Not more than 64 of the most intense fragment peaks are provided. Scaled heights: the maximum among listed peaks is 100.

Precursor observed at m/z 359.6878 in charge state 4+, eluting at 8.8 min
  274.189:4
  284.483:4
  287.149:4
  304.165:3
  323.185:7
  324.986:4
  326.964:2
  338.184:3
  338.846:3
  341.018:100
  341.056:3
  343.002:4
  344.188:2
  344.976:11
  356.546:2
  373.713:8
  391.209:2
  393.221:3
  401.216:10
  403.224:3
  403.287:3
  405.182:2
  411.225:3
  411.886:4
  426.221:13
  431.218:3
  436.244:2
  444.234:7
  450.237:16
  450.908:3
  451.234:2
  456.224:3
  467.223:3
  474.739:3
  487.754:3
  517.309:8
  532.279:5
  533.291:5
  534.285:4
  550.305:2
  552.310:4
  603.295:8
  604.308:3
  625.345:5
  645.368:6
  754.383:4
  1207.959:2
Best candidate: SFRPSDTGADKVR
Conf.: 99%
Alternatives: nothing close
Calculated mass: 1434.7215 Da
Intensity explained: 22%
Backbone bonds with an ion: 9 of 12
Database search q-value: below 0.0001
Organism: Myxococcus xanthus
Observed mass: 1434.722 Da
Identified fragments:
y2	274.189
y4	517.309
y6	645.368
y6 2+	323.185
y7 2+	373.713
y8 2+	431.218
y9 2+	474.739
y11 3+	401.216
y12 3+	450.237
b3	391.209

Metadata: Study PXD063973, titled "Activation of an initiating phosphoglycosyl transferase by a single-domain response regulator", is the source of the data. Biological source: Myxococcus xanthus DK 1622. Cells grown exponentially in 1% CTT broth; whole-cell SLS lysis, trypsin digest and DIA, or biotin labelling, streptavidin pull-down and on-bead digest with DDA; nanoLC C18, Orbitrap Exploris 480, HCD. Sample details: strain: DK1622 background; material: cells. Proteins were digested with trypsin. MS/MS on Orbitrap Exploris 480, fragmentation by HCD.